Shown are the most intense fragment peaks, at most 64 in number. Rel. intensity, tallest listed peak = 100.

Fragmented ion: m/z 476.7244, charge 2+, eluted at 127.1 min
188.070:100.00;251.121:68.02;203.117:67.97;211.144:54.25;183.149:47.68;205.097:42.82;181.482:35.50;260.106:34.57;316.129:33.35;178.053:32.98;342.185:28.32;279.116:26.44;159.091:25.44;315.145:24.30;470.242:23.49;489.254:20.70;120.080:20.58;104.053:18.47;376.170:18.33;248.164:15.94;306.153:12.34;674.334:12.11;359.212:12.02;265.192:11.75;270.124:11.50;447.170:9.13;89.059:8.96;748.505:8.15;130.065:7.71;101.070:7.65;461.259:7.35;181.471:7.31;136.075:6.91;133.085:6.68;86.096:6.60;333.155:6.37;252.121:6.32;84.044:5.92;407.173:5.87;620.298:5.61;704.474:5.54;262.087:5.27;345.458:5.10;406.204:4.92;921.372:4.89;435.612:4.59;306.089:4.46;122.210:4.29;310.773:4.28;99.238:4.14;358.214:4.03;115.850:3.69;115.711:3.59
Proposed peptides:
- FMPIMQW, probability 98%
Modified residues: none; Intensity explained: 43%; Cleavages seen: 5 of 6; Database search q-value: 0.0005; Protein: Ubiquitin-like modifier-activating enzyme 1 (UBA1, P22314); Organism: Homo sapiens; Residues whose order the peaks leave open: F1-M2
Identified fragments: 251.121: a(2); 205.097: y(1); 316.129: y(2)-NH3; 342.185: internal MPI; 279.116: b(2); 159.091: immonium W; 315.145: y(2)-H2O; 470.242: internal PIMQ; 489.254: b(4); 120.080: immonium F; 104.053: immonium M; 376.170: b(3); 674.334: y(5); 447.170: y(3)-NH3; 101.070: immonium Q; 461.259: a(4); 86.096: immonium L/I; 333.155: y(2); 84.044: immonium Q-NH3; 620.298: b(5)

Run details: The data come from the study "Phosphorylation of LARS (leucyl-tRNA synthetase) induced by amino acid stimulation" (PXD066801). This sample is of Homo sapiens origin. The study asks which post-translational modifications leucyl-tRNA synthetase (LARS) acquires when cells are stimulated with amino acids, linked to its lysosomal, mTORC1-activating role. FLAG-tagged LARS expressed in HEK293T cells was affinity-purified after 24 h amino acid starvation or after 1 h amino acid restimulation, and the LARS gel band was analysed for phosphorylation. Recorded for this sample: strain: HEK293T; material: cells; genotype: overexpression of FLAG-tagged LARS; extract: anti-FLAG affinity purification, in-gel digest of LARS band. Enzyme: trypsin. Instrument = Orbitrap Eclipse.